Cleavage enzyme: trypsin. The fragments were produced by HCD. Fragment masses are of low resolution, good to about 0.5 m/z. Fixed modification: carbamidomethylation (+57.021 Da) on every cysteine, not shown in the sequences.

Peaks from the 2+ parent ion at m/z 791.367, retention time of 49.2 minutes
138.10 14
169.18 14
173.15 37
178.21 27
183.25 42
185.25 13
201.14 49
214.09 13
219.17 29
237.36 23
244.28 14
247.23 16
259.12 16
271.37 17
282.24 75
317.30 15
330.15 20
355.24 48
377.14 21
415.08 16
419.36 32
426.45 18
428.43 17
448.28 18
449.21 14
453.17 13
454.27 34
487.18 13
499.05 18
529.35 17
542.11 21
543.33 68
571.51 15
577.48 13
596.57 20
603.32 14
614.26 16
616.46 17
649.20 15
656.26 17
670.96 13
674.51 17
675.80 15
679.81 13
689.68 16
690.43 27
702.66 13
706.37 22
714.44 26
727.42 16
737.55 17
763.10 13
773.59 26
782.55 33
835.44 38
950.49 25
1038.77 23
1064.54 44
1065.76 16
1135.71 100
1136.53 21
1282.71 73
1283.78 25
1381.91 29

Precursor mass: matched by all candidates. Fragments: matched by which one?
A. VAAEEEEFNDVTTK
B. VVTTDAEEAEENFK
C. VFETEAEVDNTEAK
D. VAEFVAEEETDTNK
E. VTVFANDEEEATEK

Selected: E, VTVFANDEEEATEK. Ion matches (b and y): 4 for A, 2 for B, 4 for C, 3 for D and 11 for E.

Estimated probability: 0.99
Assignments: 1135.71: y10 | 282.24: b3-H2O | 1282.71: y11 | 201.14: b2 | 1064.54: y9 | 183.25: b2-H2O | 835.44: y7 | 173.15: a2 | 782.55: precursor-H2O(2+) | 419.36: a4 | 1381.91: y12 | 950.49: y8 | 1283.78: y11 iso1 | 706.37: y6 | 1136.53: y10 iso1 | 377.14: y3 | 448.28: y4 | 577.48: y5